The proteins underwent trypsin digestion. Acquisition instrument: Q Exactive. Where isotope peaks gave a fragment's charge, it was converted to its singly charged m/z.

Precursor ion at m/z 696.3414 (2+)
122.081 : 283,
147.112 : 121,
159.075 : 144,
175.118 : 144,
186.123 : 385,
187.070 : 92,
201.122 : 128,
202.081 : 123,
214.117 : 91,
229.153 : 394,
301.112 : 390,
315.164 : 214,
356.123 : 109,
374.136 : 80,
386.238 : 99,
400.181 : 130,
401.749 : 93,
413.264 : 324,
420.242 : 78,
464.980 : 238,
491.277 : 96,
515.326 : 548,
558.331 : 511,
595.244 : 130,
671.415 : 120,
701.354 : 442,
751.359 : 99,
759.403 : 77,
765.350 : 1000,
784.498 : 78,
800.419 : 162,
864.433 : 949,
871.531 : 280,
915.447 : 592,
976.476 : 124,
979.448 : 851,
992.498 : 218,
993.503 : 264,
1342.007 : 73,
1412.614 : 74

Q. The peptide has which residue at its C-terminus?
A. Lysine (K).

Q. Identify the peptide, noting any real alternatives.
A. DANVQLEMASSVK (90%)

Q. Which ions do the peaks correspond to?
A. 229.153 = y2-NH3; 301.112 = b3; 993.503 = y9 isotope; 992.498 = y9; 159.075 = a2; 400.181 = b4; 147.112 = y1; 751.359 = y7; 491.277 = y5; 187.070 = b2; 420.242 = y4

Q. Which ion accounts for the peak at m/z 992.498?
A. You are looking at y9 at m/z 992.498, which corresponds to the last 9 residues (QLEMASSVK), charge 1+.

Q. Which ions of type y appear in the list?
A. y1, y4, y5, y7 and y9.